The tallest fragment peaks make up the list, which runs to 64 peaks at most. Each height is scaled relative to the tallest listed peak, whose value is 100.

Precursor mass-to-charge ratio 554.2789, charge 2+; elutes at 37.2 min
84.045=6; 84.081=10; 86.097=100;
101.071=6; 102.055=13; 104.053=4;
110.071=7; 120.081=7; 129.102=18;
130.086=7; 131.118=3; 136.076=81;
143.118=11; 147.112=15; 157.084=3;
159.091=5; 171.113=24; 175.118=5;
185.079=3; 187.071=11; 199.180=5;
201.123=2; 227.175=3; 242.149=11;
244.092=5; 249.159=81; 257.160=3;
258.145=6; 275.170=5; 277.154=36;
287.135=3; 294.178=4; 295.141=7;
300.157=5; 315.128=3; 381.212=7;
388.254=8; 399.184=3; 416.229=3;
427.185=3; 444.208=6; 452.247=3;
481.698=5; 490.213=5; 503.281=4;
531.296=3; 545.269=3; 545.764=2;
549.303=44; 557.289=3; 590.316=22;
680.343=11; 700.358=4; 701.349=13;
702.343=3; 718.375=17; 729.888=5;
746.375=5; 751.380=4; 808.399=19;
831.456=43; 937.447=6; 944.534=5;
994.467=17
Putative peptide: LGEGAMPASFK [high]
Mods: none | Calculated monoisotopic mass: 1106.5430 Da | Precursor mass error: +0.2 ppm | Matched intensity: 50% | Bond coverage: 10 of 10 | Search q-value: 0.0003
Fragment annotation: immonium L/I 86.097, y_5 549.303, y_2-NH3 277.154, b_2 171.113, y_8 808.399, y_1-H2O 129.102, y_10 994.467, y_1 147.112, immonium E 102.055, y_6 680.343, int(GE) 187.071, a_2 143.118, immonium K-NH3 84.081, y_3 381.212, immonium F 120.081, y_1-NH3 130.086, y_9 937.447, immonium E-H2O 84.045, b_3 300.157, int(GEG) 244.092, y_2 294.178, y_7 751.380, immonium M 104.053, y_5-H2O 531.296, p-H2O++ 545.269, y_4 452.247, int(GEGA) 315.128, p-NH3++ 545.764

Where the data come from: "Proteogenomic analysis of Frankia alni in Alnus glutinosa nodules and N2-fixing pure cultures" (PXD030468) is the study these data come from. Sample conditions: organism: Frankia alni; strain: ACN14a. Proteolysis: trypsin. For these measurements the instrument was Q Exactive HF.